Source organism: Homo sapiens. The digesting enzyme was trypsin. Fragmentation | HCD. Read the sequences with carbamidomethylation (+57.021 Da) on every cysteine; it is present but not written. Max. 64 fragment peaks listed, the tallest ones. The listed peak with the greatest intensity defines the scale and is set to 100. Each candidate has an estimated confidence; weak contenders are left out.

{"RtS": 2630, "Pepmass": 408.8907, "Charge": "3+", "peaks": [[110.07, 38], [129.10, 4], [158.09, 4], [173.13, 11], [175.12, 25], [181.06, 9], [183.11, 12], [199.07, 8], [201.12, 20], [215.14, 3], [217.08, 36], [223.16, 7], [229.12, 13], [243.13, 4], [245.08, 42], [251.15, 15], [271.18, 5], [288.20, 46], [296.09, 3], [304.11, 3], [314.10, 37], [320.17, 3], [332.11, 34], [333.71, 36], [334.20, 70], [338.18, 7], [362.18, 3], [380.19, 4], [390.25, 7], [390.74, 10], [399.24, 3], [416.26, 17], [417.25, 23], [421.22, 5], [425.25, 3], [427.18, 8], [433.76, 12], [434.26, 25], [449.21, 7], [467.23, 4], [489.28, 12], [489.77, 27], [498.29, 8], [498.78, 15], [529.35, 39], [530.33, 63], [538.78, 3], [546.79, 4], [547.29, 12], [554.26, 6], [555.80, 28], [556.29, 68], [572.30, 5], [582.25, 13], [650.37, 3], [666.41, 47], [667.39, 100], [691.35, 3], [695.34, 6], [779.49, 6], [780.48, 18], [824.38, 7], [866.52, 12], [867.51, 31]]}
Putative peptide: IDESIHLQ(deam)LR (0.99)
Molecular formula: C53H89N15O18
Mass error: -0.6 ppm
Share of listed intensity explained: 72%
Source protein: Eukaryotic translation initiation factor 3 subunit L (EIF3L, Q9Y262)
Protein positions: 382-391
Taxon: Homo sapiens
Peak assignments: 175.12 is y1; 288.20 is y2; 417.25 is y3; 530.33 is y4; 667.39 is y5; 334.20 is y5 2+; 780.48 is y6; 390.74 is y6 2+; 867.51 is y7; 434.26 is y7 2+; 498.78 is y8 2+; 556.29 is y9 2+; 229.12 is b2; 695.34 is b6; 158.09 is y1-NH3; 271.18 is y2-NH3; 399.24 is y3-H2O; 650.37 is y5-NH3; 425.25 is y7-H2O 2+; 489.77 is y8-H2O 2+; 547.29 is y9-H2O 2+; 427.18 is b4-H2O; 201.12 is a2; 199.07 is int. ES-H2O; 215.14 is int. LQ(deam)-CO; 217.08 is int. ES; 223.16 is int. IH-CO; 243.13 is int. LQ(deam); 245.08 is int. DE; 251.15 is int. IH; 314.10 is int. DES-H2O; 320.17 is int. SIH-H2O; 332.11 is int. DES; 338.18 is int. SIH; 380.19 is int. HLQ(deam); 467.23 is int. ESIH; 110.07 is H immonium